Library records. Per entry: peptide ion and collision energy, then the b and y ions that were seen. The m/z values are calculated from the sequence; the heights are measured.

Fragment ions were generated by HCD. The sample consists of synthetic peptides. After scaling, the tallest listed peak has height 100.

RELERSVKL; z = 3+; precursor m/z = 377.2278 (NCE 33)
132.102 <50.0> = y1
260.197 <5.8> = y2
286.151 <22.1> = b2
342.693 <86.0> = b5++
386.209 <94.2> = b6++
399.235 <16.3> = b3
435.743 <58.2> = b7++
499.791 <100.0> = b8++
528.278 <23.3> = b4
684.379 <2.3> = b5
771.411 <2.3> = b6
870.479 <2.3> = b7

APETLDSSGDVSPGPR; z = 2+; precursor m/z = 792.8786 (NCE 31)
169.097 <23.0> = b2
175.119 <2.0> = y1
272.172 <2.0> = y2
298.140 <24.0> = b3
329.193 <2.0> = y3
399.187 <22.0> = b4
426.246 <27.0> = y4
512.271 <8.0> = b5
513.278 <23.0> = y5
612.346 <35.0> = y6
627.298 <15.0> = b6
714.330 <3.0> = b7
727.373 <7.0> = y7
757.360 <30.0> = y15++
784.395 <38.0> = y8
871.427 <37.0> = y9
958.459 <68.0> = y10
973.411 <4.0> = b10
1072.479 <2.0> = b11
1073.486 <100.0> = y11
1186.570 <41.0> = y12
1287.618 <38.0> = y13
1416.660 <15.0> = y14

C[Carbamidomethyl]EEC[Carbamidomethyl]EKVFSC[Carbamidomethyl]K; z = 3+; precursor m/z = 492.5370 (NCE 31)
147.113 <17.0> = y1
271.126 <6.0> = y4++
290.081 <39.0> = b2
307.143 <29.0> = y2
320.660 <3.0> = y5++
384.707 <11.0> = y6++
394.175 <53.0> = y3
418.649 <2.0> = b6++
419.123 <22.0> = b3
449.229 <4.0> = y7++
468.184 <4.0> = b7++
529.244 <46.0> = y8++
541.244 <100.0> = y4
541.718 <2.0> = b8++
579.154 <8.0> = b4
593.765 <62.0> = y9++
640.312 <54.0> = y5
658.286 <40.0> = y10++
665.249 <1.0> = b10++
708.196 <9.0> = b5
768.407 <14.0> = y6
836.291 <3.0> = b6
897.450 <9.0> = y7
935.360 <3.0> = b7
1057.480 <3.0> = y8
1169.460 <1.0> = b9

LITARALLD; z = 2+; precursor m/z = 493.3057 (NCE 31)
134.045 <5.0> = y1
227.175 <17.0> = b2
247.129 <7.0> = y2
313.703 <2.0> = b6++
555.361 <2.0> = b5
587.351 <3.0> = y5
626.398 <12.0> = b6
658.388 <7.0> = y6
739.482 <18.0> = b7
759.436 <100.0> = y7
852.567 <3.0> = b8
872.520 <8.0> = y8

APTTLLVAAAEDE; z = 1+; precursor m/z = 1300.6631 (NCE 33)
148.060 <3.0> = y1
169.097 <8.0> = b2
263.087 <8.0> = y2
270.145 <12.0> = b3
371.193 <31.0> = b4
392.130 <3.0> = y3
463.167 <3.0> = y4
484.277 <85.0> = b5
534.204 <3.0> = y5
597.361 <100.0> = b6
605.241 <3.0> = y6
696.429 <55.0> = b7
767.466 <34.0> = b8
817.394 <2.0> = y8
838.503 <15.0> = b9
909.540 <4.0> = b10

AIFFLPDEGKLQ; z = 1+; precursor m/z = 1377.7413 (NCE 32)
185.128 <7.0> = b2
332.197 <58.0> = b3
388.255 <9.0> = y3
445.277 <19.0> = y4
479.265 <40.0> = b4
574.320 <16.0> = y5
592.349 <11.0> = b5
786.399 <100.0> = y7
899.483 <16.0> = y8
1046.552 <7.0> = y9
1118.588 <4.0> = b10
1231.672 <13.0> = b11

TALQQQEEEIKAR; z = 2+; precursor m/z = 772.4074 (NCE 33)
173.092 <100.0> = b2
175.119 <28.0> = y1
246.156 <42.0> = y2
286.176 <44.0> = b3
374.251 <48.0> = y3
414.235 <24.0> = b4
437.735 <1.0> = y7++
487.335 <32.0> = y4
501.764 <3.0> = y8++
542.293 <12.0> = b5
565.794 <11.0> = y9++
616.378 <31.0> = y5
629.823 <24.0> = y10++
670.352 <5.0> = b6
686.365 <49.0> = y11++
721.884 <11.0> = y12++
745.420 <44.0> = y6
799.394 <2.0> = b7
874.463 <67.0> = y7
928.437 <1.0> = b8
1002.521 <85.0> = y8
1057.480 <3.0> = b9
1130.580 <97.0> = y9
1170.564 <1.0> = b10
1258.639 <43.0> = y10
1369.696 <2.0> = b12
1371.723 <11.0> = y11

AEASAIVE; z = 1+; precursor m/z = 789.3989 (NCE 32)
201.087 <54.8> = b2
247.129 <29.0> = y2
272.124 <62.4> = b3
359.156 <38.7> = b4
430.193 <100.0> = b5
543.277 <39.8> = b6